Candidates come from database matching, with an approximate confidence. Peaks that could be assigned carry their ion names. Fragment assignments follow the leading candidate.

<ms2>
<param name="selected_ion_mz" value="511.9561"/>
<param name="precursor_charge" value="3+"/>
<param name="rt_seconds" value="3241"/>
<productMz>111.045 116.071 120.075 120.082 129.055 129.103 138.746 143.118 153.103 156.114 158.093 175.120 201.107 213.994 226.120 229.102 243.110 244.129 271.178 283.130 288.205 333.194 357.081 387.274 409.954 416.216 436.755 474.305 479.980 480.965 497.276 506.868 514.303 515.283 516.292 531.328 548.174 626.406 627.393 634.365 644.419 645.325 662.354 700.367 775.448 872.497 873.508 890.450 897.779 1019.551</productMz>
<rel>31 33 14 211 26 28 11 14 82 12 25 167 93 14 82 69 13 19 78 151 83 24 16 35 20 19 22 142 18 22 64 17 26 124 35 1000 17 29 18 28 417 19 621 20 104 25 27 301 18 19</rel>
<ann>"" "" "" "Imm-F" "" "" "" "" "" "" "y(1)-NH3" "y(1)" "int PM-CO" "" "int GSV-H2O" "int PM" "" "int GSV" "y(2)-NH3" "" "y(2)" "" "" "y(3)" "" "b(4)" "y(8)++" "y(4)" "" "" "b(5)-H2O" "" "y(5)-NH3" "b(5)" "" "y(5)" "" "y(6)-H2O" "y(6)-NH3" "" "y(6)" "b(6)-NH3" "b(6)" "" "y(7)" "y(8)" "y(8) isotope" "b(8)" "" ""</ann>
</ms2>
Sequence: KGTEVFPMLGSVLR
Reliability: 0.99
Modified residues: none
Bonds covered: 10 of 13
Order not shown by the fragments: K1-E4

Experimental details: Source organism: Homo sapiens. MS/MS fragmentation: HCD.